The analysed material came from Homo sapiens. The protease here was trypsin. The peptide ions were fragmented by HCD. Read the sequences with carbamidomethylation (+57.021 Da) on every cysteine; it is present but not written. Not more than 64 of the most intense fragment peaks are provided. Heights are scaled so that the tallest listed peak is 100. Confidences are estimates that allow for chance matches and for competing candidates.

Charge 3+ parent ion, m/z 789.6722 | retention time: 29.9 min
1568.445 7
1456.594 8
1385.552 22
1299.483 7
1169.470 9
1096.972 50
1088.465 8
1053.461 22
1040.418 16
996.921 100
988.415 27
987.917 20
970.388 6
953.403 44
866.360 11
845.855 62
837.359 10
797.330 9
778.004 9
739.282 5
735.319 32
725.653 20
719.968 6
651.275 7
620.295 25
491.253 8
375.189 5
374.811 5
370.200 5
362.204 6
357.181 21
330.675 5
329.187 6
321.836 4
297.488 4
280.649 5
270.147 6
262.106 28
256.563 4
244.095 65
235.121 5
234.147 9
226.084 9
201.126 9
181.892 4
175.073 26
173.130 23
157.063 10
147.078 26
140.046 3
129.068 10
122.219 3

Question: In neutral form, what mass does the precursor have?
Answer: 2365.995 Da, calculated as (m/z − 1.00728) × 3.

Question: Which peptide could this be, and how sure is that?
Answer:
  SSSLSNTPHASEESSMDEEQSK (prob. 99%)

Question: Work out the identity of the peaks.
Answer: y2 234.147, y3 362.204, y4 491.253, y5 620.295, y6 735.319, y7 866.360, y8 953.403, y9 1040.418, y10 1169.470, y12 1385.552, y13 1456.594, y14^2+ 797.330, y15^2+ 845.855, y18^2+ 996.921, y19^2+ 1053.461, y20^2+ 1096.972, b2 175.073, b3 262.106, b4 375.189, y18-H2O^2+ 987.917, y18-NH3^2+ 988.415, y20-NH3^2+ 1088.465, b2-H2O 157.063, b3-H2O 244.095, b4-H2O 357.181, a2 147.078, int(SL-CO) 173.130, int(SL) 201.126, int(PH) 235.121